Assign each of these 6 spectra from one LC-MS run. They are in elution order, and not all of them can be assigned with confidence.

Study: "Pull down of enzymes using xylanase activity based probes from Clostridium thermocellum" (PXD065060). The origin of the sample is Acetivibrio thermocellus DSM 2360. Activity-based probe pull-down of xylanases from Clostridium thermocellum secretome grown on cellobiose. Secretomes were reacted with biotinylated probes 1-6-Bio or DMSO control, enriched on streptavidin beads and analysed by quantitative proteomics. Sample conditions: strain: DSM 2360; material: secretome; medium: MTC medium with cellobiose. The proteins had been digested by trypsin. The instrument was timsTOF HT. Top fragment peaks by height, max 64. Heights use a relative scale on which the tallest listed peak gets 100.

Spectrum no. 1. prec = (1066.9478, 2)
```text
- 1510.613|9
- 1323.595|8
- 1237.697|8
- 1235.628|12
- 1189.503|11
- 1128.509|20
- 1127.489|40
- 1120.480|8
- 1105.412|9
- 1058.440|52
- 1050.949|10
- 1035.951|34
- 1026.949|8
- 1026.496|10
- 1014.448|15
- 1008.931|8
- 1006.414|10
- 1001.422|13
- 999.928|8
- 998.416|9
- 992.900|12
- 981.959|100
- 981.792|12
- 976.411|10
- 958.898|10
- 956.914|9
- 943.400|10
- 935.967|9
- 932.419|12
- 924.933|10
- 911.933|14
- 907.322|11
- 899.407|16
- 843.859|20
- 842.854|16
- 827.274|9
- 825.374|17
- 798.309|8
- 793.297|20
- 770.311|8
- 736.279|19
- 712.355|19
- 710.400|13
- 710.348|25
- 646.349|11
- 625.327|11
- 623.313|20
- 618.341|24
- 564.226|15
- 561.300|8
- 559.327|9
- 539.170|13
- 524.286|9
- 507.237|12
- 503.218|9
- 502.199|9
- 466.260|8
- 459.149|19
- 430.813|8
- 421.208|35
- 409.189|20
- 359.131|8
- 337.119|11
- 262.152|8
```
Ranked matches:
1. YGDLN(+0.98)GDGNVNSTDSTLM(+15.99)SR, 95%
Modifications: deamidation on N5 and oxidation on M18; Molecular formula: C84H133N25O38S; Residues whose order the peaks leave open: Y1-G2, G6-D7, N9-V10, N11-T13, T16-L17, S19-R20
Assignments:
ion	m/z
y2	262.152
y3	409.189
b5	564.226
y5	623.313
y6-CH4SO	646.349
y6	710.348
b7	736.279
b8	793.297
y7	825.374
y16++	842.854
y17++	899.407
y18++	956.914
y19-H2O++	976.411
b10	1006.414
prec-NH3++	1058.440
y10	1127.489
y12-NH3	1323.595
b15	1510.613

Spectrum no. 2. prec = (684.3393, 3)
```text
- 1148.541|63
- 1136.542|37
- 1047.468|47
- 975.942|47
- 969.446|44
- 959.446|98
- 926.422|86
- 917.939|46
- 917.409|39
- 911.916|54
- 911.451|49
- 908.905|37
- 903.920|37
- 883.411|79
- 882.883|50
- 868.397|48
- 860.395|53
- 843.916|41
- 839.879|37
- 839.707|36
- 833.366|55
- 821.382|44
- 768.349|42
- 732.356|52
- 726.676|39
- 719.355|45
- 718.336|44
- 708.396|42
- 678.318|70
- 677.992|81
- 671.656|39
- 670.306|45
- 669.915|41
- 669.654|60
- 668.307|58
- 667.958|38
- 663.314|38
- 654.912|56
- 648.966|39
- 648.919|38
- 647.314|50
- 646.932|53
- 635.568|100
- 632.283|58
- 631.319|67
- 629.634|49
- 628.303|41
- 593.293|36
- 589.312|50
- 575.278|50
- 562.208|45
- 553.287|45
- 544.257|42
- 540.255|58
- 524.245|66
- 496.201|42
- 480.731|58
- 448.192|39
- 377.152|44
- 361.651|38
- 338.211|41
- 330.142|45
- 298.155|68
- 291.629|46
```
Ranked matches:
1. DLPKSQM(+15.99)GVDIENDFTPK isolated at M+1, 30%
Assignments:
ion	m/z
b10++	544.257
prec-H2O+++	677.992
prec-NH3+++	678.318
y7-NH3	833.366
b16++	903.920
y16++	911.451

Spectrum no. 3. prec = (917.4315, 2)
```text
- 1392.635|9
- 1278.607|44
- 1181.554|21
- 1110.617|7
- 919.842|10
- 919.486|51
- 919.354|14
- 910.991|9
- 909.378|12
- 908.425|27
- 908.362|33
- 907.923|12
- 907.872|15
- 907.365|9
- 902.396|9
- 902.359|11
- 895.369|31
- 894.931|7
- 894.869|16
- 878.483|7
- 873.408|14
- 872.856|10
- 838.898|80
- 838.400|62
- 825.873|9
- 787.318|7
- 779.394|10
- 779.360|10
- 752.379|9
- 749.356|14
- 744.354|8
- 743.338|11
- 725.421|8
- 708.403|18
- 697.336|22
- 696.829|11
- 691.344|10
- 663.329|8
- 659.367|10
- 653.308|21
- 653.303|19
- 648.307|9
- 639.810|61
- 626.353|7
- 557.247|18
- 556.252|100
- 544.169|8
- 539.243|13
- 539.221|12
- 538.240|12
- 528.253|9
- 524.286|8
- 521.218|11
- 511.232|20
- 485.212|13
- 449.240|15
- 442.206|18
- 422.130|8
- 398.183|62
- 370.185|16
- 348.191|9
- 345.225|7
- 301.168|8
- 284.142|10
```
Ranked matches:
1. ASPWNPPSNMVETFTR, 90%
Modifications: none; Molecular formula: C81H120N22O25S; Residues whose order the peaks leave open: A1-S2, P3-W4, P7-M10, T13-R16
Assignments:
ion	m/z
int PWN	398.183
b4	442.206
int SPWN	485.212
y4	524.286
a5	528.253
b5-H2O	538.240
b5-NH3	539.221
b5	556.252
y11++	639.810
b6	653.303
y12++	696.829
y6	752.379
y14++	838.400
y14++ 13C	838.898
y15-NH3++	873.408
prec-H2O++	908.425
b11	1181.554
y11	1278.607
y12	1392.635

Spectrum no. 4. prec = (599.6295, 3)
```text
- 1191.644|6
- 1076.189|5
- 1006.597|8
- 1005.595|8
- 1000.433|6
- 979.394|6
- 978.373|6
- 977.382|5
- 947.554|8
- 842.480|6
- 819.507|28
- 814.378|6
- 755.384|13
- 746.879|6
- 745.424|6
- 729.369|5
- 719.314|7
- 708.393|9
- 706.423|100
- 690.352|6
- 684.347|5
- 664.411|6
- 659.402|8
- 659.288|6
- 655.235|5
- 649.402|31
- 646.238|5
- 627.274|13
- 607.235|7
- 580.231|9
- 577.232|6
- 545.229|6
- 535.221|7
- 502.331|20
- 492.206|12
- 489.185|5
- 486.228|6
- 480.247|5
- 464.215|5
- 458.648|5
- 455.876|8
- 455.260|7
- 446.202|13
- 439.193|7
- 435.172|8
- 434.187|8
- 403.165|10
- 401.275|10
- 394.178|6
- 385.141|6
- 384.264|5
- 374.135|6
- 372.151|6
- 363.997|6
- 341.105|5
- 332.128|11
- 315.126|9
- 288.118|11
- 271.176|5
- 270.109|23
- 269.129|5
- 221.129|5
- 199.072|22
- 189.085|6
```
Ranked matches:
1. DTAFGN(+0.98)GEGQLGFTILR, 95%
Modifications: deamidation on N6; Molecular formula: C79H121N21O27; Residues whose order the peaks leave open: D1-A3, F4-G5, G7-G9, T14-R17
Assignments:
ion	m/z
a2	189.085
b2-H2O	199.072
b3-H2O	270.109
y2-NH3	271.176
b3	288.118
int EGQ	315.126
int GEGQ	372.151
y3-NH3	384.264
a5	464.215
b5	492.206
y4	502.331
b6	607.235
b7-H2O	646.238
y5	649.402
y6	706.423
y14-NH3++	746.879
y14++	755.384
y7	819.507
y8	947.554
b10	978.373

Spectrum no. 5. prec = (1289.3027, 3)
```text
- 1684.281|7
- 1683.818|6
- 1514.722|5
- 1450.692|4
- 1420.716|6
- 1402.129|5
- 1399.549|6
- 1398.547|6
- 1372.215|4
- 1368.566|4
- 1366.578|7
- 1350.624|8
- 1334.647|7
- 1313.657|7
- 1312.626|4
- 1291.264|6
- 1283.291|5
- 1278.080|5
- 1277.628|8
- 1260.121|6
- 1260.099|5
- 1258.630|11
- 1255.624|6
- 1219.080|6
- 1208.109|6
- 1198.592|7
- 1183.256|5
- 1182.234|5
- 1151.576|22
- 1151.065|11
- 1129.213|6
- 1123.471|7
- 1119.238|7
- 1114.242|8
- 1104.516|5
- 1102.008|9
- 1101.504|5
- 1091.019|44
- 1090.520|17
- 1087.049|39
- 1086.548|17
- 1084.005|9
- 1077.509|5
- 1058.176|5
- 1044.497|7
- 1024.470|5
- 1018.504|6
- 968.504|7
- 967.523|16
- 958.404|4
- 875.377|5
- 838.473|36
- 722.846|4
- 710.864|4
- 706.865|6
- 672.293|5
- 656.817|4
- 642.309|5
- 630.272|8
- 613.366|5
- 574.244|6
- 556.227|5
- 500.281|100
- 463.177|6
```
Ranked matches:
1. ESDINASGTTFQVTLEPQSVTTFVGGGSSEPQIPVER isolated at M+1, 80%
2. ESDINASGTTFQVTLEPQ(+0.98)SVTTFVGGGSSEPQIPVER, 5%
A deamidated peptide is hard to tell from a heavier isotope of the unmodified one.
Assignments (top candidate):
ion	m/z
y4	500.281
y5	613.366
b6	630.272
y13++	656.817
y7	838.473
b9	875.377
b10-H2O	958.404
y8	967.523
y21++	1086.548
y21++ 13C	1087.049
b11	1123.471
y22++	1151.065
y22++ 13C	1151.576
y11	1198.592
y12	1255.624
prec-NH3+++	1283.291
y13	1312.626
b13	1350.624

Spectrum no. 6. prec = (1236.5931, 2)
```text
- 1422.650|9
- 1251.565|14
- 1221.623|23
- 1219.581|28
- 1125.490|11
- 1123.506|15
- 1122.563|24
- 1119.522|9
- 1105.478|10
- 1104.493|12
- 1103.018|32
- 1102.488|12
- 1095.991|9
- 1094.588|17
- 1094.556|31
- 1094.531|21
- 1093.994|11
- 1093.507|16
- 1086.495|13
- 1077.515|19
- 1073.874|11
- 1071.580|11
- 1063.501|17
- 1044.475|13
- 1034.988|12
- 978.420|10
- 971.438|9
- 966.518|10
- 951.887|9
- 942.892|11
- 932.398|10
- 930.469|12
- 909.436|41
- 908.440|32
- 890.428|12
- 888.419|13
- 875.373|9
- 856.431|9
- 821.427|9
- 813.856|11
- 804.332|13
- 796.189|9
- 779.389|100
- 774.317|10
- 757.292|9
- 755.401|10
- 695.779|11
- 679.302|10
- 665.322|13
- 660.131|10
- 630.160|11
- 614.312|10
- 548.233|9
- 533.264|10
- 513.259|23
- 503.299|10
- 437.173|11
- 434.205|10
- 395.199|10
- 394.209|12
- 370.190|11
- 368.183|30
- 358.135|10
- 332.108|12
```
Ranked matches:
1. ESDINASGTTFQVTLEPQSVTTF, 90%
Modifications: none; Molecular formula: C107H166N26O41; Residues whose order the peaks leave open: E1-D3, I4-G8, T10-F11, T14-L15, P17-V20, T21-F23
Assignments:
ion	m/z
b3	332.108
y3	368.183
int PQSVTT	614.312
y6-NH3	665.322
b8-NH3	757.292
b8	774.317
y7	779.389
b9	875.373
y8-H2O	890.428
y8	908.440
b11-H2O	1105.478
y10	1122.563
b11	1123.506
y11	1221.623
b12	1251.565